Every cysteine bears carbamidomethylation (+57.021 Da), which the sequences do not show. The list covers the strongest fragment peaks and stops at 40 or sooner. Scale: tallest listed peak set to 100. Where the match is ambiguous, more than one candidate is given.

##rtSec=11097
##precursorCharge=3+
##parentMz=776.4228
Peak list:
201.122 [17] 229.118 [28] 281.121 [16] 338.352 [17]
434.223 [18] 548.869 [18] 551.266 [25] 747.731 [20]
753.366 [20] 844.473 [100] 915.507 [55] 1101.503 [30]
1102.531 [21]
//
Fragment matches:
434.223	y4
844.473	y8
915.507	y9
229.118	b2
1101.503	b9
551.266	b9²⁺
201.122	a2
Call: DLKEMQQVEVVIAPSLLTEGK
Match probability: 0.90
Other candidates: none in contention
Chemical formula: C102H175N25O34S; Theoretical neutral mass: 2326.2454 Da; Bond coverage: 5 of 20; Residues the ladder does not order: D1-L2, K3-E9, V10-I12, P14-L17, T18-K21

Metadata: Conditions of this sample: organism: Trichodesmium; material: colonies of mixed morphology; setting: open ocean surface, subtropical Atlantic; extract: SDS protein extract, tryptic digest. Protein cleavage by trypsin. Data were collected on Q Exactive HF.